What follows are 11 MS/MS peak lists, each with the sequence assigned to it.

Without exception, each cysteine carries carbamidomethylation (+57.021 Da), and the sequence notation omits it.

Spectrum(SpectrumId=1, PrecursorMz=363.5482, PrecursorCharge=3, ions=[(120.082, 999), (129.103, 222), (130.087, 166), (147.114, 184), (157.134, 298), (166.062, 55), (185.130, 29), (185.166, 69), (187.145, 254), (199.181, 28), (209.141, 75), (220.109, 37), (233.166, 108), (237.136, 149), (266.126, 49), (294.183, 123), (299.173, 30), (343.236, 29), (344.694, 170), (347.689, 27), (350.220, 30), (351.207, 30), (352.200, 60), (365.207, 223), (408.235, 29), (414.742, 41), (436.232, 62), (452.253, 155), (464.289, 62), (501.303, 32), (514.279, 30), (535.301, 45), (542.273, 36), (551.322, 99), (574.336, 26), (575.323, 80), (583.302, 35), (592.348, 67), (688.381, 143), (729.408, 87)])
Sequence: FLVHQGIFK [strong, 95%]
Peak assignments:
  120.082 imm F
  129.103 y1-H2O
  130.087 y1-NH3
  147.114 y1
  209.141 int VH-CO
  233.166 a2
  237.136 int VH
  266.126 int HQ
  294.183 y2
  299.173 int QGI
  350.220 int LVH
  365.207 y6²⁺
  414.742 y7²⁺
  436.232 int HQGI
  464.289 y4
  575.323 y5-NH3
  592.348 y5
  729.408 y6

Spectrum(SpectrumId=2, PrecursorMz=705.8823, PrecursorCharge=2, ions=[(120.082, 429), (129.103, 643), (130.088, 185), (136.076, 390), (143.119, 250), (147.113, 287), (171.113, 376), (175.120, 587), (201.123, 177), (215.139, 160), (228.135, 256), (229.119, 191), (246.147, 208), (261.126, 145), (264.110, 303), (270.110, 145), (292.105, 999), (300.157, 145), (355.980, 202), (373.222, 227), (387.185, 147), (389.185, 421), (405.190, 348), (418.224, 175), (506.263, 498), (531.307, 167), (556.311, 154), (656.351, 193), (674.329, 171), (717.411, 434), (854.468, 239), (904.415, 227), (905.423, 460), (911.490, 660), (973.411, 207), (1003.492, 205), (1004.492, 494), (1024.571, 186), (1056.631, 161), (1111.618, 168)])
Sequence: VAESLGHSVLGWR [very strong, 99%]
Peak assignments:
  143.119 a2
  171.113 b2
  175.120 y1
  300.157 b3
  387.185 b4
  418.224 y3
  531.307 y4
  556.311 y10²⁺
  656.351 y12²⁺
  717.411 y6
  854.468 y7
  911.490 y8
  1024.571 y9
  1111.618 y10

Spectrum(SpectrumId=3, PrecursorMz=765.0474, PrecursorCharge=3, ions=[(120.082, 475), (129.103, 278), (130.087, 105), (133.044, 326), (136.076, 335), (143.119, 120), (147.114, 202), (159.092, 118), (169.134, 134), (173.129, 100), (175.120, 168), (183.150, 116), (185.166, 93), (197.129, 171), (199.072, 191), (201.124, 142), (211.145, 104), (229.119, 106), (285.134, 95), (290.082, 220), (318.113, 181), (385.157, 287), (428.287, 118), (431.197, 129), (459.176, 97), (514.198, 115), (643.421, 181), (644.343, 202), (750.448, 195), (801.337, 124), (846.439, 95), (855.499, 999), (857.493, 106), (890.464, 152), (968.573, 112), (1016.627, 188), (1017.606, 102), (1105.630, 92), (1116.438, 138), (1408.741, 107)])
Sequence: [Gln->pyro-Glu]-QLCEANSVSESHIPDILLER [strong, 90%]
Peak assignments:
  133.044 imm C(cam)
  175.120 y1
  197.129 a2
  385.157 b3
  514.198 b4
  643.421 y5
  846.439 y15-NH3²⁺
  855.499 y7
  890.464 y16²⁺
  968.573 y8
  1105.630 y9
  1408.741 y12

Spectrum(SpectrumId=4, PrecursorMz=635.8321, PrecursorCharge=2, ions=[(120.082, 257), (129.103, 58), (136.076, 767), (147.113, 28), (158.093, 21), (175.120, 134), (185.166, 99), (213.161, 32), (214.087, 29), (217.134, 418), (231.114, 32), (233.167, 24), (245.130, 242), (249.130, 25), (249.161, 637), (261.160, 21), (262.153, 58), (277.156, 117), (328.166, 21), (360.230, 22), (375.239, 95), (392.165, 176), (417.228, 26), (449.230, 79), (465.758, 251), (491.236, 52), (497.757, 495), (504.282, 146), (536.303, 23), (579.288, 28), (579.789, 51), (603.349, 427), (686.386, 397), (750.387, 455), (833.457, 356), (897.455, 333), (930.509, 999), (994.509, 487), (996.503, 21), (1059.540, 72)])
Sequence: IYPFM[Oxidation]VELSR [very strong, 99%]
Peak assignments:
  120.082 imm F
  136.076 imm Y
  158.093 y1-NH3
  175.120 y1
  217.134 int PF-CO
  245.130 int PF
  249.161 a2
  262.153 y2
  277.156 b2
  375.239 y3
  392.165 int PFM[Oxidation]
  449.230 y7²⁺
  465.758 y8-CH4SO²⁺
  491.236 int PFM[Oxidation]V
  497.757 y8²⁺
  504.282 y4
  579.288 y9²⁺
  603.349 y5
  686.386 y6-CH4SO
  750.387 y6
  833.457 y7-CH4SO
  897.455 y7
  930.509 y8-CH4SO
  994.509 y8

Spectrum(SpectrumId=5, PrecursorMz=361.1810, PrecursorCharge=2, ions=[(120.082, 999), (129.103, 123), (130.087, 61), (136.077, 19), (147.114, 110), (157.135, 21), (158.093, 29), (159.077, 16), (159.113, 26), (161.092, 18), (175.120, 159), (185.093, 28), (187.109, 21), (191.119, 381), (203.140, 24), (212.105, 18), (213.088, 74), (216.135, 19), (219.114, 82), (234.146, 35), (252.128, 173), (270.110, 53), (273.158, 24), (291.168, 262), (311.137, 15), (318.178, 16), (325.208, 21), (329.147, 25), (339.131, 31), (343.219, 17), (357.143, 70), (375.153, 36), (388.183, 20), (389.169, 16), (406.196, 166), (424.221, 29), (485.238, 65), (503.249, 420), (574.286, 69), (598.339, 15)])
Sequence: FAPDGSK [very strong, 99%]
Peak assignments:
  120.082 imm F
  129.103 y1-H2O
  130.087 y1-NH3
  147.114 y1
  185.093 int PD-CO
  191.119 a2
  213.088 int PD
  216.135 y2-H2O
  219.114 b2
  234.146 y2
  252.128 y5²⁺
  270.110 int PDG
  273.158 y3-H2O
  291.168 y3
  357.143 int PDGS
  388.183 y4-H2O
  389.169 y4-NH3
  406.196 y4
  485.238 y5-H2O
  503.249 y5
  574.286 y6

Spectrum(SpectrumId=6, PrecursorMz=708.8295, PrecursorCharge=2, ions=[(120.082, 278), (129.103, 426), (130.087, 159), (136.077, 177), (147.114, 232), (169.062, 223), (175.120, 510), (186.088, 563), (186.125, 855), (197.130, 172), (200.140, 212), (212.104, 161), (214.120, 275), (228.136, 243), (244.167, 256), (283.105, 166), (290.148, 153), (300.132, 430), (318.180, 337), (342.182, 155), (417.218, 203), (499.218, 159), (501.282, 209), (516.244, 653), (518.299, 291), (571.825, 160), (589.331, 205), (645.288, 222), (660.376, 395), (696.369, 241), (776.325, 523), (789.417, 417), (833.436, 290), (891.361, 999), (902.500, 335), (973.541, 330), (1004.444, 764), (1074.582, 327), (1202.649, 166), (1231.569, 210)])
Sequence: GQNLLDMEPEDR [very strong, 99%]
Peak assignments:
  169.062 b2-NH3
  175.120 y1
  186.088 b2
  200.140 int NL-CO
  228.136 int NL
  283.105 b3-NH3
  290.148 y2
  300.132 b3
  499.218 y4-NH3
  516.244 y4
  645.288 y5
  776.325 y6
  891.361 y7
  1004.444 y8
  1231.569 y10

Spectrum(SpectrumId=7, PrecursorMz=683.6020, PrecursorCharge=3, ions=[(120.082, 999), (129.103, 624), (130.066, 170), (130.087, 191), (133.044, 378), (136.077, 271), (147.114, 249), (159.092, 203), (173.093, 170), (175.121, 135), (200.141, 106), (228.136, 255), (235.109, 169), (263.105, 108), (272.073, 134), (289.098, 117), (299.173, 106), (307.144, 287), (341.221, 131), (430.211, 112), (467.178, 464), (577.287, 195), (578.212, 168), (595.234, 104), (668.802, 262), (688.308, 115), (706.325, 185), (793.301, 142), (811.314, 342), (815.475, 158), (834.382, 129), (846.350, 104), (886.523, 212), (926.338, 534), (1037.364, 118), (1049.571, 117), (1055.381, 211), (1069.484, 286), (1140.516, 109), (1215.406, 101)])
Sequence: FDKWEQCEDESQCCK [very strong, 99%]
Peak assignments:
  120.082 imm F
  129.103 y1-H2O
  130.087 y1-NH3
  133.044 imm C(cam)
  147.114 y1
  159.092 imm W
  235.109 a2
  263.105 b2
  289.098 int QC
  307.144 y2
  430.211 int DKW
  467.178 y3
  577.287 b4
  578.212 y4-NH3
  595.234 y4
  688.308 b5-H2O
  706.325 b5
  793.301 y6-H2O
  811.314 y6
  834.382 b6
  926.338 y7
  1037.364 y8-H2O
  1055.381 y8
  1215.406 y9

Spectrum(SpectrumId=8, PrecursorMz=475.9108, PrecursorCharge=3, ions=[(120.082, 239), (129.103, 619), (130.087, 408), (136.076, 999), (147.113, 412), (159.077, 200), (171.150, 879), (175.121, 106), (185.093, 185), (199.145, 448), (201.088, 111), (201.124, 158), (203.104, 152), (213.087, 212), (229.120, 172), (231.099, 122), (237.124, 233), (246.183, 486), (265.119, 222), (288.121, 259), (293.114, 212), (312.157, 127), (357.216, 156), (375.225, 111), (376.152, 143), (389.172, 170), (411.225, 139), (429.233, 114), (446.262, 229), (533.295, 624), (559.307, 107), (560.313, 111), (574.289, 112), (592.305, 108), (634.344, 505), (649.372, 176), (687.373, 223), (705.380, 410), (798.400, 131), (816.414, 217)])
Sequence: VVETYEATSAEVK [very strong, 99%]
Peak assignments:
  129.103 y1-H2O
  130.087 y1-NH3
  136.076 imm Y
  147.113 y1
  159.077 int SA
  171.150 a2
  199.145 b2
  201.088 int EA
  201.124 int VE-CO
  203.104 int ET-CO
  213.087 int ET-H2O
  229.120 int VE
  231.099 int ET
  237.124 int TY-CO
  246.183 y2
  265.119 int TY
  288.121 int SAE
  293.114 int YE
  357.216 y3-H2O
  375.225 y3
  411.225 b4-H2O
  429.233 b4
  446.262 y4
  533.295 y5
  574.289 b5-H2O
  592.305 b5
  634.344 y6
  687.373 y7-H2O
  705.380 y7
  816.414 y8-H2O

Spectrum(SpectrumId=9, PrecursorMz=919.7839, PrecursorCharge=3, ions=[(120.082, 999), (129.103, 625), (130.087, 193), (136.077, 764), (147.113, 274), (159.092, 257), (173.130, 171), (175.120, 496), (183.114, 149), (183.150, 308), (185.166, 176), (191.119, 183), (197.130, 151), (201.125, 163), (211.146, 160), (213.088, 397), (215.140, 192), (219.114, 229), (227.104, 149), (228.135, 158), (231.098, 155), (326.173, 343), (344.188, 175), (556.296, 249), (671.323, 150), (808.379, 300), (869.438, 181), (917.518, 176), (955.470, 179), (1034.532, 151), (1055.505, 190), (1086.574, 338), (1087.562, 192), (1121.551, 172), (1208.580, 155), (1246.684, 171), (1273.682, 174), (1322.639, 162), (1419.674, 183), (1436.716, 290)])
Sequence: ETIVGWYSTGAGVNGGSSLIHDFYAR [strong, 90%]
Peak assignments:
  120.082 imm F
  136.077 imm Y
  159.092 imm W
  173.130 int SL-CO
  175.120 y1
  183.114 int SL-H2O
  197.130 int TI-H2O
  201.125 int SL
  213.088 b2-H2O
  215.140 int TI
  228.135 int AGV
  231.098 b2
  326.173 b3-H2O
  344.188 b3
  556.296 y4
  671.323 y5
  808.379 y6
  1034.532 y8
  1322.639 y12
  1419.674 y13-NH3
  1436.716 y13

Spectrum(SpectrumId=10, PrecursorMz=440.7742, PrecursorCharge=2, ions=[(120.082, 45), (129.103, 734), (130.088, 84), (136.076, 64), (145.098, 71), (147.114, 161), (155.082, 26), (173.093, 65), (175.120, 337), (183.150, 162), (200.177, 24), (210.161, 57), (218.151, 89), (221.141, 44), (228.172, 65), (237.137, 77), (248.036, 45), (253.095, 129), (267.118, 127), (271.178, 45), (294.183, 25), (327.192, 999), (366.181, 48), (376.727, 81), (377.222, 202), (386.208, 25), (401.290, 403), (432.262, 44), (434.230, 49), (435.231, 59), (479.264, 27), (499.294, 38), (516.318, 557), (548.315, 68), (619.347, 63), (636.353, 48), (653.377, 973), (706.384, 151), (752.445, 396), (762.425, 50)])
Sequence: KVHDLLR [very strong, 99%]
Peak assignments:
  175.120 y1
  200.177 a2
  210.161 b2-H2O
  228.172 b2
  237.137 int VH
  253.095 int HD
  271.178 y2-NH3
  327.192 y5²⁺
  366.181 int HDL
  376.727 y6²⁺
  401.290 y3
  432.262 parent-NH3²⁺
  479.264 int HDLL
  499.294 y4-NH3
  516.318 y4
  636.353 y5-NH3
  653.377 y5
  752.445 y6

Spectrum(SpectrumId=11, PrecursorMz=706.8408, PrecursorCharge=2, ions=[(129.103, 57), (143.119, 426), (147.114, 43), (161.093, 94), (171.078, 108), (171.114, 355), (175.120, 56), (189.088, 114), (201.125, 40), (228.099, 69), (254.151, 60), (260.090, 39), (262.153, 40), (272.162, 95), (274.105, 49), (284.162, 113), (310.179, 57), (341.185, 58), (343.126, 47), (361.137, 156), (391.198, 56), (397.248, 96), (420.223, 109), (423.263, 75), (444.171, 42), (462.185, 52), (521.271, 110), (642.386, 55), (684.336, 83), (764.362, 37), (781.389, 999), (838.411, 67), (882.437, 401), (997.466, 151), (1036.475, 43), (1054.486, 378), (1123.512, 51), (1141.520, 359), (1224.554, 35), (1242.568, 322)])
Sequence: AVTSGDTPYTSASR [very strong, 99%]
Peak assignments:
  143.119 a2
  161.093 int TS-CO
  171.078 int TS-H2O
  171.114 b2
  175.120 y1
  189.088 int TS
  201.125 int VT
  254.151 b3-H2O
  260.090 int SGD
  262.153 y2
  272.162 b3
  274.105 int GDT
  341.185 b4-H2O
  361.137 int TSGD
  391.198 y7²⁺
  420.223 y4
  521.271 y5
  684.336 y6
  764.362 y7-NH3
  781.389 y7
  882.437 y8
  997.466 y9
  1036.475 y10-H2O
  1054.486 y10
  1123.512 y11-H2O
  1141.520 y11
  1224.554 y12-H2O
  1242.568 y12

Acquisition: Origin (species): Arabidopsis thaliana. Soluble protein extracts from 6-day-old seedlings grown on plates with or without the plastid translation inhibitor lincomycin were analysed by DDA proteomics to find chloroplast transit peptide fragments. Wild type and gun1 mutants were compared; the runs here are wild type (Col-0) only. Cleaved with trypsin. The mass spectrometer used for acquisition was Q Exactive.